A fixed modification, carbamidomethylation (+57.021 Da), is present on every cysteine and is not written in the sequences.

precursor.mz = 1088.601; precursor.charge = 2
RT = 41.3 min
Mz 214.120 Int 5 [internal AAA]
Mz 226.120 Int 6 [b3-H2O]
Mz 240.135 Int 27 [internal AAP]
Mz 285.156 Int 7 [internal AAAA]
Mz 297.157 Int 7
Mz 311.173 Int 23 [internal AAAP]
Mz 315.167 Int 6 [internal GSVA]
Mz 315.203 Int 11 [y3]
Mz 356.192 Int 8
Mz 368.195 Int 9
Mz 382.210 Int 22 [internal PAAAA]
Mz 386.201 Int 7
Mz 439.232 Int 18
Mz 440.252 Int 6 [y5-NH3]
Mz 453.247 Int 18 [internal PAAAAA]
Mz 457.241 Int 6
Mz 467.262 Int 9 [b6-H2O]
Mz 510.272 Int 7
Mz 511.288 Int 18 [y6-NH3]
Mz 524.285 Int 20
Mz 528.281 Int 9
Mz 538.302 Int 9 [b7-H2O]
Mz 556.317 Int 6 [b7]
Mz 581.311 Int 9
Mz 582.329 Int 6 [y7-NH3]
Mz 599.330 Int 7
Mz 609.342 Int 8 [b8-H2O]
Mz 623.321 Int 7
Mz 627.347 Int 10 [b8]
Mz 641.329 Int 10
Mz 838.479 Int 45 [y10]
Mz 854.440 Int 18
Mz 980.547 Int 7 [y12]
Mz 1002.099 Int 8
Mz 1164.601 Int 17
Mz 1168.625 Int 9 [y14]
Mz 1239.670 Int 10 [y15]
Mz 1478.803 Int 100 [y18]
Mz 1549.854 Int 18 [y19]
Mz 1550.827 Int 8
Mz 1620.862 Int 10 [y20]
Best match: VGSVAAAAAPAAATSAAPAAAAAAPAK 90%
Elemental formula: C94H158N28O31
Theoretical neutral mass: 2175.1648 Da
Backbone bonds with an ion: 8 of 26
Source protein: Large ribosomal subunit protein P2 (rplp2, P22683)
Precursor neutral mass: 2175.187 Da

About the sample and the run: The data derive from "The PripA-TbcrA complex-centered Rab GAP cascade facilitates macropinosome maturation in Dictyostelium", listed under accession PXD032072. The sample was taken from Dictyostelium discoideum. Digestion protease: trypsin. Mass spectrometer: Q Exactive. Fragmentation method: HCD.